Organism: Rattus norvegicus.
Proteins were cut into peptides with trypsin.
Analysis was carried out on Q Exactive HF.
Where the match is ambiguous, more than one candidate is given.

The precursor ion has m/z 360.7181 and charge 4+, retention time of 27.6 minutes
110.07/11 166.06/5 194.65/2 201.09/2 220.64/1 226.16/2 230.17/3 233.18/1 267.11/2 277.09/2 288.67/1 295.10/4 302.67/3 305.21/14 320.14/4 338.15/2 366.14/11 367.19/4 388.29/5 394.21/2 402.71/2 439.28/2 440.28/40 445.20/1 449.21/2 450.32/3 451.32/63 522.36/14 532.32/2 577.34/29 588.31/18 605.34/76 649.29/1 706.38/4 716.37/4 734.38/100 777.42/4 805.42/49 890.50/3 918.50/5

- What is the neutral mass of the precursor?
  Result 1438.843 Da; calc: (m/z − 1.00728) × 4.

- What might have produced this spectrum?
  [TMTpro]-YHEALAK[TMTpro] (prob. 95%)

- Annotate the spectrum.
  m/z 110.07: imm H
m/z 201.09: EA internal
m/z 226.16: y1++
m/z 267.11: HE internal
m/z 305.21: cleaved tag
m/z 320.14: HEA-H2O internal
m/z 338.15: HEA internal
m/z 394.21: b4-H2O++
m/z 440.28: a1
m/z 451.32: y1
m/z 522.36: y2
m/z 577.34: a2
m/z 605.34: b2
m/z 706.38: a3
m/z 716.37: b3-H2O
m/z 734.38: b3
m/z 777.42: a4
m/z 805.42: b4
m/z 890.50: a5
m/z 918.50: b5

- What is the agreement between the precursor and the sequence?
  Taking 360.7180 as the calculated m/z, the error equals +0.2 ppm.

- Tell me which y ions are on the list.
  y1 and y2.